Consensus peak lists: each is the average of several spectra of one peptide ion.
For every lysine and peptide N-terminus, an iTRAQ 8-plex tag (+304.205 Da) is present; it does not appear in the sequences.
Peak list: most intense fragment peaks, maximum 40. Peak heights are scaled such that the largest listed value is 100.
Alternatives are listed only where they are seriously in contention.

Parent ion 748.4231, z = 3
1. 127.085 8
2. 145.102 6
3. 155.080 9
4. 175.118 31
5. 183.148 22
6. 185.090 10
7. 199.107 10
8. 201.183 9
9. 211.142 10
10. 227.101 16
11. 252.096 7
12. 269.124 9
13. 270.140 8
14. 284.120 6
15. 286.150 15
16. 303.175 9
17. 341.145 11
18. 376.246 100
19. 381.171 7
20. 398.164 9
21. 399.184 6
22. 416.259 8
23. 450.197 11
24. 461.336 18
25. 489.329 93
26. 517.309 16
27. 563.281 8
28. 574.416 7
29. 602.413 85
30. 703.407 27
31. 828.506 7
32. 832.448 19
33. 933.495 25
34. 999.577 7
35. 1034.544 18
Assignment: AILPENGPLTTESVTIQR
Confidence in the match: 99%
Other contenders: none close
Modified residues: only the fixed ones
Elemental formula: C91[13C]7H167N26[15N]O32
Theoretical neutral mass: 2242.2476 Da
Explained intensity: 88%
Cleavages seen: 13 of 17
Ion assignments: int(GP-28) at 127.085; int(GP) at 155.080; y1 at 175.118; int(LP-28) at 183.148; int(PE-28) at 199.107; int(LP) at 211.142; int(PE) at 227.101; int(NGP) at 269.124; y2-17 at 286.150; y2 at 303.175; int(PEN) at 341.145; b1 at 376.246; int(PENG) at 398.164; y3 at 416.259; a2 at 461.336; b2 at 489.329; y4 at 517.309; a3 at 574.416; b3 at 602.413; y6 at 703.407; b5 at 828.506; y7 at 832.448; y8 at 933.495; b7 at 999.577; y9 at 1034.544

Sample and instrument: The sample is from Arabidopsis thaliana. How were the ions fragmented? By HCD.